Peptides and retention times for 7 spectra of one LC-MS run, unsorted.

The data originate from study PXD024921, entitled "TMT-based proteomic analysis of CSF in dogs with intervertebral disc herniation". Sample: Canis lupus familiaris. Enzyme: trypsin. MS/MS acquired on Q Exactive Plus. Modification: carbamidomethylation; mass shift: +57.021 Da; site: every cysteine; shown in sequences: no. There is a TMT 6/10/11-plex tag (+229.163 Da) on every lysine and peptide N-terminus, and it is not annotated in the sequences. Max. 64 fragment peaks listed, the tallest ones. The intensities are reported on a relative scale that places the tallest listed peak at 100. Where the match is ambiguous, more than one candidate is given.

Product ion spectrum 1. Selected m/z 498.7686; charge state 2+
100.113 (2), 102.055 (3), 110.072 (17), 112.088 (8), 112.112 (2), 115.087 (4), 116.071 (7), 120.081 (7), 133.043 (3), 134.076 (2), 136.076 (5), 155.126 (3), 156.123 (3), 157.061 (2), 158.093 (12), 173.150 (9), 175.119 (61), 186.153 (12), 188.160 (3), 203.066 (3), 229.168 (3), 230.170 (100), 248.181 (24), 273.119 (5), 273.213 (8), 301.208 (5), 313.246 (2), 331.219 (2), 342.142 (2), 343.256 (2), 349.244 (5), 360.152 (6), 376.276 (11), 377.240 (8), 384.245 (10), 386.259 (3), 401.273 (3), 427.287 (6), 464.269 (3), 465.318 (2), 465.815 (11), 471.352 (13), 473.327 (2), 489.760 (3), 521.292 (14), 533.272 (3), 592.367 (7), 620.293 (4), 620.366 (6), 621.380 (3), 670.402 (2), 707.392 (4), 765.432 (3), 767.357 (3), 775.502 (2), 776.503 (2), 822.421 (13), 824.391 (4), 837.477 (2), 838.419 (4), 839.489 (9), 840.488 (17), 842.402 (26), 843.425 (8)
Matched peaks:
| m/z | ion |
|---|---|
| 175.12 | y1 |
| 533.27 | y5 |
| 620.29 | y6 |
| 377.24 | b1 |
| 464.27 | b2 |
| 521.29 | b3 |
| 620.37 | b4 |
| 707.39 | b5 |
| 822.42 | b6 |
| 158.09 | y1-NH3 |
| 273.12 | y2-NH3 |
| 360.15 | y3-NH3 |
| 349.24 | a1 |
| 592.37 | a4 |
| 489.76 | precursor-H2O^2 |
| 112.09 | Imm-R-NH3 |
| 120.08 | Imm-F |
| 230.17 | intact tag |
What it could be:
- FSGVSDR (confidence 0.99)
RT: 51.7 min

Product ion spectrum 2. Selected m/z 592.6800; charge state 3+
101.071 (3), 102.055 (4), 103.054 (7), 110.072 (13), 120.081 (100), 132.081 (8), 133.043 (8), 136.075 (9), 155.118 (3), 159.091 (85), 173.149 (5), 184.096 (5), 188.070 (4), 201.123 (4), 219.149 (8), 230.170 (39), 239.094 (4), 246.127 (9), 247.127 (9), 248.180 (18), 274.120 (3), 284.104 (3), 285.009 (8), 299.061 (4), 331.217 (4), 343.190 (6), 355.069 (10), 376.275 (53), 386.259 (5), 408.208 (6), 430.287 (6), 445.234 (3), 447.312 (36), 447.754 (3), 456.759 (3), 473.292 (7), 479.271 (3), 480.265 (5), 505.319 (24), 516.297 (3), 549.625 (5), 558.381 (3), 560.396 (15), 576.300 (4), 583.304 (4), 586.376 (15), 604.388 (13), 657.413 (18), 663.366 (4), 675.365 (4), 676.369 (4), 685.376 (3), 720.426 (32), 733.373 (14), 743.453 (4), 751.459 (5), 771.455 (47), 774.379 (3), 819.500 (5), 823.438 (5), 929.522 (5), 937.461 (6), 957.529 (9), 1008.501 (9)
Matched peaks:
| m/z | ion |
|---|---|
| 376.28 | y1 |
| 447.31 | y2 |
| 560.40 | y3 |
| 720.43 | y4 |
| 819.50 | y5 |
| 386.26 | b2 |
| 473.29 | b3 |
| 586.38 | b4 |
| 657.41 | b5 |
| 771.46 | b6 |
| 957.53 | b7 |
| 430.29 | y2-NH3 |
| 558.38 | a4 |
| 201.12 | internal-SL |
| 246.13 | internal-CL-CO |
| 274.12 | internal-CL |
| 133.04 | Imm-C(cam) |
| 159.09 | Imm-W |
| 230.17 | intact tag |
What it could be:
- GVSLANWVCLAK (confidence 0.99)
RT: 94.2 min

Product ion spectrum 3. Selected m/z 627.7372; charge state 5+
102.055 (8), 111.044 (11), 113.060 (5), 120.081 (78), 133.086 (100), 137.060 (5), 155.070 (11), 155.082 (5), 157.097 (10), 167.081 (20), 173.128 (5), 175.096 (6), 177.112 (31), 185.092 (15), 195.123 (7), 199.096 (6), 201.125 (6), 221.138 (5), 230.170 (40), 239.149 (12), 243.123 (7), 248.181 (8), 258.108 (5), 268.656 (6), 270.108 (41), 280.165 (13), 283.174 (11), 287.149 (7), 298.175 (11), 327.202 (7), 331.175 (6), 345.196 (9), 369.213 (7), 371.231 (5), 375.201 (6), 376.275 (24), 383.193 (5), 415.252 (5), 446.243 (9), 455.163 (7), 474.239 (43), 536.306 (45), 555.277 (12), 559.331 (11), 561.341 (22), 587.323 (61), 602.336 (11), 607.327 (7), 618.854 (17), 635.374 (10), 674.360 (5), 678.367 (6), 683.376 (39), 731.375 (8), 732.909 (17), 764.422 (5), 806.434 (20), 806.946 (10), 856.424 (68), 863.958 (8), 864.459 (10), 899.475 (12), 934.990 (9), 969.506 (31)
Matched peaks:
| m/z | ion |
|---|---|
| 376.28 | y1 |
| 536.31 | y2 |
| 268.66 | y2^2 |
| 635.37 | y3 |
| 764.42 | y4 |
| 561.34 | y5^2 |
| 618.85 | y6^2 |
| 683.38 | y7^2 |
| 732.91 | y8^2 |
| 863.96 | y10^2 |
| 899.48 | y11^2 |
| 934.99 | y12^2 |
| 345.20 | b1 |
| 474.24 | b2 |
| 587.32 | b3 |
| 856.42 | b6 |
| 969.51 | b7 |
| 446.24 | a2 |
| 559.33 | a3 |
| 155.08 | internal-PG |
| 157.10 | internal-PS-CO |
| 167.08 | internal-PS-H2O |
| 173.13 | internal-SL-CO |
| 185.09 | internal-PS |
| 201.13 | internal-SL |
| 258.11 | internal-AAD |
| 270.11 | internal-PGD |
| 280.17 | internal-LPS-H2O |
| 298.18 | internal-LPS |
| 369.21 | internal-PSLA |
| 383.19 | internal-LPGD |
| 555.28 | internal-PSLAAD |
| 602.34 | internal-EDK |
| 731.38 | internal-EDKE |
| 102.06 | Imm-E |
| 120.08 | Imm-F |
| 230.17 | intact tag |
| 864.46 | y10^2 iso1 |
What it could be:
- DELPGDLPSLAADFVEDKEVCK (confidence 0.99)
RT: 100.8 min

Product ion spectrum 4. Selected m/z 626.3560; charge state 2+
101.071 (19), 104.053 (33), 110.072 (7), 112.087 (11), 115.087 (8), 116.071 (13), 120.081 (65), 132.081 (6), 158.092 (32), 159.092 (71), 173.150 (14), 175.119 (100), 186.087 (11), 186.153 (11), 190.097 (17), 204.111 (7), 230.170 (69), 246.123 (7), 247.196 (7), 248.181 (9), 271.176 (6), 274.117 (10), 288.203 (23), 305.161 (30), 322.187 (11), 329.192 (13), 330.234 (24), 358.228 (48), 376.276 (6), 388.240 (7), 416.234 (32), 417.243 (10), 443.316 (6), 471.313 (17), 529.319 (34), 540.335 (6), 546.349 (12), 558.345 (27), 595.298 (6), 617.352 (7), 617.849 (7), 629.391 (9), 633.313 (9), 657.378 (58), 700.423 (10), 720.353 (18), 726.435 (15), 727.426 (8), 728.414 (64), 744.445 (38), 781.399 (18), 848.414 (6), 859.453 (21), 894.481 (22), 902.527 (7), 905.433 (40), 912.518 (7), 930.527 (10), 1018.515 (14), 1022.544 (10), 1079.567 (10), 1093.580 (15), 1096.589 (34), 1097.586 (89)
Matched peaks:
| m/z | ion |
|---|---|
| 175.12 | y1 |
| 322.19 | y2 |
| 595.30 | y4 |
| 781.40 | y6 |
| 894.48 | y7 |
| 358.23 | b1 |
| 471.31 | b2 |
| 558.35 | b3 |
| 744.45 | b5 |
| 930.53 | b6 |
| 158.09 | y1-NH3 |
| 305.16 | y2-NH3 |
| 540.34 | b3-H2O |
| 726.44 | b5-H2O |
| 912.52 | b6-H2O |
| 330.23 | a1 |
| 443.32 | a2 |
| 902.53 | a6 |
| 617.35 | precursor-H2O^2 |
| 246.12 | internal-SW-CO |
| 274.12 | internal-SW |
| 101.07 | Imm-Q |
| 112.09 | Imm-R-NH3 |
| 120.08 | Imm-F |
| 159.09 | Imm-W |
| 230.17 | intact tag |
| 617.85 | precursor-H2O^2 iso1 |
What it could be:
- QISVSWFR (confidence 0.99)
Likely also present: GELQAMLGQSSEELR (3+, m/z 626.33): y2 288.20, b2 416.23, y3 417.24, b3 529.32, b4 657.38, y6 720.35, b5 728.41, y7 848.41, b6 859.45, y8 905.43, y9 1018.52
RT: 83.0 min

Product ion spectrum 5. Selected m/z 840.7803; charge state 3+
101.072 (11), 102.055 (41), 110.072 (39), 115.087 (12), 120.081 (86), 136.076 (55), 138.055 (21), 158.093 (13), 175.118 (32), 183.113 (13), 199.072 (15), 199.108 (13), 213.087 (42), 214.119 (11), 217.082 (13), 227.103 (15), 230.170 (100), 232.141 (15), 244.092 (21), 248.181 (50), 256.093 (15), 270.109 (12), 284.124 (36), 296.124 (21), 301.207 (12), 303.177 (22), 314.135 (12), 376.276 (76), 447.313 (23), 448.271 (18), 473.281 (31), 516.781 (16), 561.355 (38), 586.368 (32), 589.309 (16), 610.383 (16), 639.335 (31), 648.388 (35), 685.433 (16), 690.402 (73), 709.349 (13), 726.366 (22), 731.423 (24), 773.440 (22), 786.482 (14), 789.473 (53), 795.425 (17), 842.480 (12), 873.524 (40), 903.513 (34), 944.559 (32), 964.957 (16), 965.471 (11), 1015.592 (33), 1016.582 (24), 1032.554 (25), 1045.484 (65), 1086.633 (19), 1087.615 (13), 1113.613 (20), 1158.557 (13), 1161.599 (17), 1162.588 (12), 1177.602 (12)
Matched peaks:
| m/z | ion |
|---|---|
| 175.12 | y1 |
| 232.14 | y2 |
| 303.18 | y3 |
| 473.28 | y5 |
| 586.37 | y6 |
| 685.43 | y7 |
| 786.48 | y8 |
| 873.52 | y9 |
| 944.56 | y10 |
| 1015.59 | y11 |
| 1086.63 | y12 |
| 301.21 | b1 |
| 448.27 | b2 |
| 561.36 | b3 |
| 690.40 | b4 |
| 789.47 | b5 |
| 903.51 | b6 |
| 1032.55 | b7 |
| 1161.60 | b8 |
| 158.09 | y1-NH3 |
| 214.12 | internal-AAA |
| 102.06 | Imm-E |
| 120.08 | Imm-F |
| 230.17 | intact tag |
What it could be:
- AFLEVNEEGSEAAASTVIGIAGR (confidence 0.99)
RT: 95.2 min

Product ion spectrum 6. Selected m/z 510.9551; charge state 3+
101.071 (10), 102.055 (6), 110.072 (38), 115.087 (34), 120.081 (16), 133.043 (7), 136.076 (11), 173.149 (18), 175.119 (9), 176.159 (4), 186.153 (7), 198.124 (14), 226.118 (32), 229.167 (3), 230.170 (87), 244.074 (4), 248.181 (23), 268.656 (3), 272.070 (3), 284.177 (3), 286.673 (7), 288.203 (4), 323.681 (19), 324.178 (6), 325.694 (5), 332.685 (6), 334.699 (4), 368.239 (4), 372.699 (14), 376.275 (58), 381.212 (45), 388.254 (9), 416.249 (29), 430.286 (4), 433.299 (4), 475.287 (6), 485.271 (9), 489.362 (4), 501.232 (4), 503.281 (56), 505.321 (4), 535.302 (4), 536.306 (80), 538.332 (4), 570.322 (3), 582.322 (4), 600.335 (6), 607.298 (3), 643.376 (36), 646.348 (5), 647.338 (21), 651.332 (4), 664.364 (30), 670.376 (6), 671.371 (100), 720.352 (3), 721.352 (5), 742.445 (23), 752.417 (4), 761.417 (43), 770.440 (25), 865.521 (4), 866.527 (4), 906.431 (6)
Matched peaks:
| m/z | ion |
|---|---|
| 376.28 | y1 |
| 536.31 | y2 |
| 268.66 | y2^2 |
| 664.36 | y3 |
| 332.69 | y3^2 |
| 761.42 | y4 |
| 381.21 | y4^2 |
| 416.25 | b1 |
| 503.28 | b2 |
| 600.34 | b3 |
| 671.37 | b4 |
| 770.44 | b5 |
| 647.34 | y3-NH3 |
| 372.70 | y4-NH3^2 |
| 485.27 | b2-H2O |
| 582.32 | b3-H2O |
| 388.25 | a1 |
| 475.29 | a2 |
| 643.38 | a4 |
| 742.45 | a5 |
| 198.12 | internal-PQ-CO |
| 226.12 | internal-PQ |
| 101.07 | Imm-Q |
| 133.04 | Imm-C(cam) |
| 230.17 | intact tag |
What it could be:
- WSPAVPQCK (confidence 0.99)
RT: 68.2 min

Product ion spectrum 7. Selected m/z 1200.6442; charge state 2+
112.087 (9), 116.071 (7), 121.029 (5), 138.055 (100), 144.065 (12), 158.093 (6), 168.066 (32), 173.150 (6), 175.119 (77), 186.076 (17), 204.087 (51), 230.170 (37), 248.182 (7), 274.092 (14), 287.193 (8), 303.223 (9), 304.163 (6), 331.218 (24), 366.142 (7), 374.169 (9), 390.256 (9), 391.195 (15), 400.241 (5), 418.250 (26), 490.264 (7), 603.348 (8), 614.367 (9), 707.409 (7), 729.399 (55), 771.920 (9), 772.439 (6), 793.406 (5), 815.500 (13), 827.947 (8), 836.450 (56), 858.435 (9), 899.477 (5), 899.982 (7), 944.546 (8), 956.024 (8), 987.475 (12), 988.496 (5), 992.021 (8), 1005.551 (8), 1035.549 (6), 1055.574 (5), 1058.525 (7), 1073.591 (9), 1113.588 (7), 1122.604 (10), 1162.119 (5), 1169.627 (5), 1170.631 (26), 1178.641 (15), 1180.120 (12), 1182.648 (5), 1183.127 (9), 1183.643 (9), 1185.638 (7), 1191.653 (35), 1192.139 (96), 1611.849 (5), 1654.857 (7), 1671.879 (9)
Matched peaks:
| m/z | ion |
|---|---|
| 175.12 | y1 |
| 304.16 | y2 |
| 391.20 | y3 |
| 490.26 | y4 |
| 603.35 | y5 |
| 815.50 | y7 |
| 944.55 | y8 |
| 1073.59 | y9 |
| 707.41 | y12^2 |
| 771.92 | y13^2 |
| 1671.88 | y14 |
| 836.45 | y14^2 |
| 992.02 | y17^2 |
| 1035.55 | y18^2 |
| 331.22 | b1 |
| 418.25 | b2 |
| 614.37 | b4 |
| 729.40 | b5 |
| 858.44 | b6 |
| 987.48 | b7 |
| 1058.53 | b8 |
| 793.41 | b12^2 |
| 899.48 | b14^2 |
| 956.02 | b15^2 |
| 1005.55 | b16^2 |
| 1113.59 | b18^2 |
| 158.09 | y1-NH3 |
| 374.17 | y3-NH3 |
| 1055.57 | y9-H2O |
| 1654.86 | y14-NH3 |
| 827.95 | y14-NH3^2 |
| 400.24 | b2-H2O |
| 303.22 | a1 |
| 390.26 | a2 |
| 1191.65 | precursor-H2O^2 |
| 1192.14 | precursor-NH3^2 |
| 112.09 | Imm-R-NH3 |
| 230.17 | intact tag |
| 899.98 | b14^2 iso1 |
What it could be:
- TSPVDEEALREELVLVSER (confidence 0.99)
RT: 88.4 min